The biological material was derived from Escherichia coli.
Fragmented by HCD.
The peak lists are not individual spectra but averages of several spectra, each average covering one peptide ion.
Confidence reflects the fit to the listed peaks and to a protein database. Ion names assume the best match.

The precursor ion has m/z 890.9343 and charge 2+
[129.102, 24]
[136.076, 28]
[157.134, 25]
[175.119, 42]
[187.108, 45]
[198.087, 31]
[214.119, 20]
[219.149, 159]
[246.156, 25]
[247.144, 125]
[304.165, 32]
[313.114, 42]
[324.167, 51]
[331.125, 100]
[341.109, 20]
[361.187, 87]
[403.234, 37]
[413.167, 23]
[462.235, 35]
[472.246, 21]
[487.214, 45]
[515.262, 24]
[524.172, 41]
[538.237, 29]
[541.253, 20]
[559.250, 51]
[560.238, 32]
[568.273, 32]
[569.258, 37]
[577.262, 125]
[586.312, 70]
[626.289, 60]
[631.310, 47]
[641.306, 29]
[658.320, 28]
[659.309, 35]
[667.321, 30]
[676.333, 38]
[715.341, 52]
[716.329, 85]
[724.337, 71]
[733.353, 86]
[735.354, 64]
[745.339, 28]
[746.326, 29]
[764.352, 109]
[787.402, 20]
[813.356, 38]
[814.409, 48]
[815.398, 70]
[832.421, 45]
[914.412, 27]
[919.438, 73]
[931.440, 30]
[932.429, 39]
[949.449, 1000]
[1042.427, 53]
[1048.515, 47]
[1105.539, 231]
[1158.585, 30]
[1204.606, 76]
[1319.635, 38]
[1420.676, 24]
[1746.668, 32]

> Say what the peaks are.
y(2) 187.108
y(3) 324.167
y(6) 667.321
y(7) 724.337
y(9) 949.449
y(10) 1048.515
y(11) 1105.539
y(12) 1204.606
y(13) 1319.635
y(14) 1420.676
b(2) 247.144
b(3) 361.187
b(4) 462.235
b(5) 577.262
b(6) 676.333
b(7) 733.353
b(8) 832.421
y(9)-H2O 931.440
y(9)-NH3 932.429
b(5)-H2O 559.250
b(5)-NH3 560.238
b(6)-H2O 658.320
b(6)-NH3 659.309
b(7)-H2O 715.341
b(7)-NH3 716.329
b(8)-H2O 814.409
b(8)-NH3 815.398
a(2) 219.149
internal-VN 214.119
internal-NTD-H2O 313.114
internal-NTD 331.125
internal-PQGSQQ 626.289

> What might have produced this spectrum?
FVNTDVGVPQGSQQHPA
Assignment confidence: 0.99

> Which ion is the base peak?
m/z 949.449 = y(9); the last 9 residues (PQGSQQHPA), charge 1+.

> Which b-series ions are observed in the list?
b2, b3, b4, b5, b6, b7 and b8.

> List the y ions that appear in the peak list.
y2, y3, y6, y7, y9, y10, y11, y12, y13 and y14.